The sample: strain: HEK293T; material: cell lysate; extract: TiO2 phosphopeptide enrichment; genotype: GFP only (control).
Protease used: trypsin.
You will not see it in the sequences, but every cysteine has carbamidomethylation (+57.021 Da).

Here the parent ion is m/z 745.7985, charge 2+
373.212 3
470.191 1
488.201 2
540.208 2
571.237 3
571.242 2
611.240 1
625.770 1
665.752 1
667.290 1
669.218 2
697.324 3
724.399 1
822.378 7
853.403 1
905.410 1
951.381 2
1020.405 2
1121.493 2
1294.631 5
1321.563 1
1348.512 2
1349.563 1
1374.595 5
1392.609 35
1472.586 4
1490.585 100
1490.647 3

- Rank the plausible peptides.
  1. AAESET(+79.97)PGKS(+79.97)PEK (95%)

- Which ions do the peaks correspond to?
  373.212 is y3, 470.191 is b5-H2O, 488.201 is b5, 540.208 is y4, 571.237 is b6-H3PO4, 625.770 is y11-H3PO4(2+), 665.752 is y11-H2O(2+), 669.218 is b6, 724.399 is y7-H3PO4, 822.378 is y7, 853.403 is b9-H3PO4, 905.410 is y8-H3PO4, 951.381 is b9, 1020.405 is b10-H3PO4, 1121.493 is y10-H3PO4, 1321.563 is y12-H3PO4, 1348.512 is y11, 1490.585 is parent